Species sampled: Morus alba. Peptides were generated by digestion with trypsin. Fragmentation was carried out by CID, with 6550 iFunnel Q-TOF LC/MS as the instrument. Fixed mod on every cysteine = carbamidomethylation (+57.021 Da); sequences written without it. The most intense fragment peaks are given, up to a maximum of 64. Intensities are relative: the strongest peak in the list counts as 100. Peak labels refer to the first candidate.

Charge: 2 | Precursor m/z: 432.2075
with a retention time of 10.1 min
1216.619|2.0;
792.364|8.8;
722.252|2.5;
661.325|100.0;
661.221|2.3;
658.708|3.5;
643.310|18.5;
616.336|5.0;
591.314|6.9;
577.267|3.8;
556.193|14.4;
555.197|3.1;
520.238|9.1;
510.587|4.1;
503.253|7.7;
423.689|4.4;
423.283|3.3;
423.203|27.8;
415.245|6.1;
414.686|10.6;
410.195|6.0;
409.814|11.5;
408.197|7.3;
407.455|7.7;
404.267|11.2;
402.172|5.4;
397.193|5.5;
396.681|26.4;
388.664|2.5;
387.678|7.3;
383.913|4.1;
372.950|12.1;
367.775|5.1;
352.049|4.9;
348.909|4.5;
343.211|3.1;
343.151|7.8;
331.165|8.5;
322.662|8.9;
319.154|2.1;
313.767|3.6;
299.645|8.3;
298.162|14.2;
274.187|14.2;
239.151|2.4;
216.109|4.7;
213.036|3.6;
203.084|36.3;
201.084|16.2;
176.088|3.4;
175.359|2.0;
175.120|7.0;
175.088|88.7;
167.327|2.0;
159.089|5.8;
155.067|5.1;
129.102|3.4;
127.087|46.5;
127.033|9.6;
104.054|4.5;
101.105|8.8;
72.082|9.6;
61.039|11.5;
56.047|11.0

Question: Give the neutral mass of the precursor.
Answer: It is 862.400 Da, since (m/z − 1.00728) × 2 gives that value.

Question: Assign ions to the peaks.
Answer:
y1 +R	175.120
y2 +V	274.187
y4 +ND	503.253
y6 +GT	661.325
y6++	331.165
y7 +M	792.364
y7++	396.681
b2 +AM	203.084
y6-H2O	643.310
y7-H2O++	387.678
a2	175.088
parent-H2O++	423.203
parent-NH3++	423.689
Imm-V	72.082
Imm-M	104.054

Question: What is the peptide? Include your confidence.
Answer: {"AMGTNDVR": "high"}